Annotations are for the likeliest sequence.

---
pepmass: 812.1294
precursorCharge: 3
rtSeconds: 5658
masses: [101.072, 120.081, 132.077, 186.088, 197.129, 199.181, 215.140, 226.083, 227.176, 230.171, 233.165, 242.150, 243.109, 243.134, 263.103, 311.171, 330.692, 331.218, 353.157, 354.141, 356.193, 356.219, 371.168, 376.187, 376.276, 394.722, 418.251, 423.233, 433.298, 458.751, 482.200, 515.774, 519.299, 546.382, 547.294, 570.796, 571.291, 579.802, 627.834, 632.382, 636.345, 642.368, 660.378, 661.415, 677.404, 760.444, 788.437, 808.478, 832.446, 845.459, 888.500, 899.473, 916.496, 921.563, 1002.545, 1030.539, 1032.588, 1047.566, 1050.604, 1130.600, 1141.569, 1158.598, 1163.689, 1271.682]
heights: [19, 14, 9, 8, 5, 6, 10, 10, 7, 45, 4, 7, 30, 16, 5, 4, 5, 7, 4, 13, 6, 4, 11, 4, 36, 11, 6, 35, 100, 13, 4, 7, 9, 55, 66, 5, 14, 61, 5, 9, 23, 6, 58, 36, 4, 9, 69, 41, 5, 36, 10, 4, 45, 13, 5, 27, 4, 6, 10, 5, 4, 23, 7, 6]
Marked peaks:
m/z 376.276: y1
m/z 433.298: y2
m/z 546.382: y3
m/z 661.415: y4
m/z 808.478: y5
m/z 921.563: y6
m/z 1050.604: y7
m/z 1163.689: y8
m/z 331.218: b1
m/z 418.251: b2
m/z 547.294: b3
m/z 660.378: b4
m/z 788.437: b5
m/z 845.459: b6
m/z 916.496: b7
m/z 1030.539: b8
m/z 1158.598: b9
m/z 1271.682: b10
m/z 1032.588: y7-H2O
m/z 642.368: b4-H2O
m/z 899.473: b7-NH3
m/z 1141.569: b9-NH3
m/z 519.299: a3
m/z 632.382: a4
m/z 760.444: a5
m/z 888.500: a7
m/z 1002.545: a8
m/z 1130.600: a9
m/z 186.088: internal QG
m/z 199.181: internal LL-CO
m/z 215.140: internal EI-CO
m/z 227.176: internal LL
m/z 242.150: internal IQ
m/z 243.109: internal NQ
m/z 243.134: internal EI
m/z 263.103: internal FD
m/z 356.193: internal NQL
m/z 356.219: internal LLE
m/z 371.168: internal QGAN
m/z 376.187: internal LFD
m/z 101.072: imm(Q)
m/z 120.081: imm(F)
m/z 230.171: whole tag
Putative peptide: [TMT6plex]-TSEIQGANQLLELFDLGK[TMT6plex]
Confidence: confident
PTMs: a TMT 6/10/11-plex tag on the N-terminus and a TMT 6/10/11-plex tag on K18; Formula: C103[13C]8H182N24[15N]2O34; Calculated monoisotopic mass: 2433.3521 Da; Error: +5.9 ppm; From protein: Magnesium-dependent phosphatase 1 (Mdp1, Q9D967); Location: 71-88; Precursor neutral mass: 2433.366 Da; Order not shown by the fragments: none

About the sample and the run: This one is from Mus musculus. The sample: material: skeletal muscle. Peptides were generated by digestion with trypsin. For these measurements the instrument was Q Exactive HF.